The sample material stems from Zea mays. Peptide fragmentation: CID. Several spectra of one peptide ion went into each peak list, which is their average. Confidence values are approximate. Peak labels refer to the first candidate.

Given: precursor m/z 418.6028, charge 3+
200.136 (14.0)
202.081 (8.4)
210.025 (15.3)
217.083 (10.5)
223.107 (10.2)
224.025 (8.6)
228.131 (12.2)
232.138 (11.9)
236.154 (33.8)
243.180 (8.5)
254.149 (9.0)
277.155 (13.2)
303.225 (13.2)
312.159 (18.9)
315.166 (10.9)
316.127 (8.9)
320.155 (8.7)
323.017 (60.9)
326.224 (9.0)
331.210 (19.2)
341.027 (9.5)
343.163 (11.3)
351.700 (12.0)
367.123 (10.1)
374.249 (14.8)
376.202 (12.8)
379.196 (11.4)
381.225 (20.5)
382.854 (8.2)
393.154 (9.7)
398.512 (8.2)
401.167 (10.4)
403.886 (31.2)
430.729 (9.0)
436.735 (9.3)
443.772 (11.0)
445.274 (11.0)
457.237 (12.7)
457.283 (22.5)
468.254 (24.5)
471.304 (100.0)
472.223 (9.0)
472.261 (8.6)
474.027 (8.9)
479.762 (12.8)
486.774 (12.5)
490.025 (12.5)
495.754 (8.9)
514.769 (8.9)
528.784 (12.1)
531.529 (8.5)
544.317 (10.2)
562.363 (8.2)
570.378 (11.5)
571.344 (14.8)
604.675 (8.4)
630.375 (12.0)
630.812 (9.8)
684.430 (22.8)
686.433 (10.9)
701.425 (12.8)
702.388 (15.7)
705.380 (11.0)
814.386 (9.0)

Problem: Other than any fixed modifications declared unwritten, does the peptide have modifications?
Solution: No modifications to list.

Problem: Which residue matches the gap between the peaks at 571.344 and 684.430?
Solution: Gap of 113.086 observed, consistent with residue mass 113.084 for leucine or isoleucine (L/I).

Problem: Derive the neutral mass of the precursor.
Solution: 1252.787 Da, which is the difference m/z − 1.00728 multiplied by 3.

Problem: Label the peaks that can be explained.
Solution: 303.225 is y2 +KR; 374.249 is y3 +A; 471.304 is y4 +P; 236.154 is y4++; 570.378 is y5 +V; 457.283 is y8++ +TEI; 571.344 is b5; 684.430 is b6 +I

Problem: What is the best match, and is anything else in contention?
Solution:
  KIVTEIVPAKR (confidence 0.99)

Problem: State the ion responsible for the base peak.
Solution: That peak, m/z 471.304, is y4: the last 4 residues (PAKR), charge 1+.